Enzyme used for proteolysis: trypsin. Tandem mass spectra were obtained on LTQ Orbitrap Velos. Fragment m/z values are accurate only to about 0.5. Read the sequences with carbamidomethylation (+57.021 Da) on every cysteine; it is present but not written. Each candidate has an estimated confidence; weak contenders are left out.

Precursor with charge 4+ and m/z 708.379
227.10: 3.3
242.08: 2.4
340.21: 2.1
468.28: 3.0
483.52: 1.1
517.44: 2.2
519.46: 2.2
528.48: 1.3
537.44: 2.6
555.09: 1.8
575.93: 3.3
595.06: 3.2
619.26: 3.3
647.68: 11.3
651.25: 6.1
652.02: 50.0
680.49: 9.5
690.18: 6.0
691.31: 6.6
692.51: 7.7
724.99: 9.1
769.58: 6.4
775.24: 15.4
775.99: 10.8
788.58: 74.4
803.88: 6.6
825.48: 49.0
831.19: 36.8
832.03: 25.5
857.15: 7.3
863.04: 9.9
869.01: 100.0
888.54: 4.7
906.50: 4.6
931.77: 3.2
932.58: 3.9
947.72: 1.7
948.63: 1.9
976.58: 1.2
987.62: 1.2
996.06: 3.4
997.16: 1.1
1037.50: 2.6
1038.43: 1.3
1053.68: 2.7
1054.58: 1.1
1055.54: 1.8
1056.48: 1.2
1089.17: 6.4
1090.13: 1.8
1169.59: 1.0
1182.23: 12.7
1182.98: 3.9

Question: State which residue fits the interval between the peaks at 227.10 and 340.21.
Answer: For a gap of 113.11, the match is leucine or isoleucine (L/I), with residue mass 113.08.

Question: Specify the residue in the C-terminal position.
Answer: Lysine, K.

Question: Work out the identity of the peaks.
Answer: 537.44 [y9++], 595.06 [y10++], 651.25 [y11++], 724.99 [y12++], 775.24 [y13++], 517.44 [y13+++], 888.54 [y15++], 996.06 [y17++], 1053.68 [y18++], 1089.17 [y19++], 1182.23 [y21++], 788.58 [y21+++], 831.19 [y22+++], 869.01 [y23+++], 227.10 [b2], 340.21 [b3], 468.28 [b4], 863.04 [y23-H2O+++], 1037.50 [b10-H2O], 1038.43 [b10-H2O isotope]

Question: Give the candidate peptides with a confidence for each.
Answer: LLLQGEADQSLLTFIDK[Label:13C(6)15N(2)]AM[Oxidation]HGELQK[Label:13C(6)15N(2)]
Match confidence: 99%

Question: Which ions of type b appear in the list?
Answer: b2, b3 and b4.

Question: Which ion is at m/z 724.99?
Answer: Peak m/z 724.99 -> y12++: the last 12 residues (FIDKAMHGELQK), charge 2+.